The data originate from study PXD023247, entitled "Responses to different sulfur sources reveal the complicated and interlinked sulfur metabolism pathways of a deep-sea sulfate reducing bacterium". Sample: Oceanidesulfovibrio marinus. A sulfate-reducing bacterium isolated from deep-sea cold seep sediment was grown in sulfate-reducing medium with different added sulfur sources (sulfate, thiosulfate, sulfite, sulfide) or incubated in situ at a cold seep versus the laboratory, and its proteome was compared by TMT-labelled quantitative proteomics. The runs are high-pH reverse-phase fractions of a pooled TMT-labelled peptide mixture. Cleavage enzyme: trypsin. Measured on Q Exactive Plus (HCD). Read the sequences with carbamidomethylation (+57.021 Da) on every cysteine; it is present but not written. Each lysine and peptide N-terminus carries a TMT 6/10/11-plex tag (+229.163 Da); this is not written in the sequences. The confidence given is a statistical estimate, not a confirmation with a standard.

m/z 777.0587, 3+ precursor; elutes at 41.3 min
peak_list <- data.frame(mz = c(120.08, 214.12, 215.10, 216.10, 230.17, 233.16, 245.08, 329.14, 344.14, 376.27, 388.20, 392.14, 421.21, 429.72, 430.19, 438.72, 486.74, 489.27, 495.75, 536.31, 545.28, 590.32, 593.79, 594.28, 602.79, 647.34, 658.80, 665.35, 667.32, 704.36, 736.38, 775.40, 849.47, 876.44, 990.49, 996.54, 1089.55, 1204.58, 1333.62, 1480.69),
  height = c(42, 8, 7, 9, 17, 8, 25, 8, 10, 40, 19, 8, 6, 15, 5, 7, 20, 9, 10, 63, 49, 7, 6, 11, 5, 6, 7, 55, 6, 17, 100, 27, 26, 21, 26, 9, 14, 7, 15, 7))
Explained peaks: y1 +K at 376.27; y2 +C at 536.31; y3 +E at 665.35; y4 +A at 736.38; y5 +I at 849.47; y6 +F at 996.54; b2 +MQ at 489.27; b3 +T at 590.32; b4 +N at 704.36; b5 +A at 775.40; b6 +T at 876.44; b7 +N at 990.49; b8 +V at 1089.55; b9 +D at 1204.58; b10 +E at 1333.62; b11 +F at 1480.69; y3-H2O at 647.34; internal NV at 214.12; internal VD at 215.10; internal TN at 216.10; internal DE at 245.08; internal NVD at 329.14; internal VDE at 344.14; internal DEF at 392.14; internal TNVD at 430.19; immonium F at 120.08; cleaved tag at 230.17
Peptide: MQTNATNVDEFIAECK - 99%
Precursor error: +2.0 ppm | Bonds covered: 14 of 15 | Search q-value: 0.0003 | From protein: Tetratricopeptide repeat protein (DQK91_19610, A0A6P1ZFD9) | Position in protein: 1-16 | Order taken from the database: M1-Q2